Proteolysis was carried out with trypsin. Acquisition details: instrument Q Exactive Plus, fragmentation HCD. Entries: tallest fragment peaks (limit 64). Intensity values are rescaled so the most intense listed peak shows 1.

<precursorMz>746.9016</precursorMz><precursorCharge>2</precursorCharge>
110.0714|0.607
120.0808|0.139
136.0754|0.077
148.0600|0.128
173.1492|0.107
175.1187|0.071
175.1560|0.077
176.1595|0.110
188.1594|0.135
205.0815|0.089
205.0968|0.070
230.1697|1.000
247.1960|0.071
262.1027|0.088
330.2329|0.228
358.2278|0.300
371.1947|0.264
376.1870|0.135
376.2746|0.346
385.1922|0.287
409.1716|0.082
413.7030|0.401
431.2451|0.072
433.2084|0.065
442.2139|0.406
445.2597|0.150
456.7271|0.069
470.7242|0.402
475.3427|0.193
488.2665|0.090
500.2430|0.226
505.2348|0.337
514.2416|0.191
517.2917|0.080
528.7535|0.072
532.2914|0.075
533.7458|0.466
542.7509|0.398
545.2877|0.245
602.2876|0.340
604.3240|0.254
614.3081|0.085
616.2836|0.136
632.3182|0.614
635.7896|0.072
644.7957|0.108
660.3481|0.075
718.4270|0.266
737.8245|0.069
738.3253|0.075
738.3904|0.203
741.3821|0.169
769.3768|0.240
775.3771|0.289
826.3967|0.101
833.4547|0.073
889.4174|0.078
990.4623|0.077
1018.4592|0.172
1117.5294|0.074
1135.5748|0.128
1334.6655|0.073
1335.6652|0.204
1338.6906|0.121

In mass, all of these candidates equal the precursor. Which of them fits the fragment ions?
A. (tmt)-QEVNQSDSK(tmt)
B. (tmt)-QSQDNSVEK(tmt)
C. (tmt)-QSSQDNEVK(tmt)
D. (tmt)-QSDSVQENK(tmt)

Best fit: C

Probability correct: 0.99
Fragment ions: 230.1697: tag ion | 330.2329: a1 | 358.2278: b1 | 376.2746: y1 | 445.2597: b2 | 475.3427: y2 | 532.2914: b3 | 660.3481: b4 | 718.4270: y4 | 738.3904: precursor-NH3++ | 775.3771: b5 | 833.4547: y5 | 889.4174: b6 | 990.4623: a7 | 1018.4592: b7 | 1117.5294: b8 | 1135.5748: y8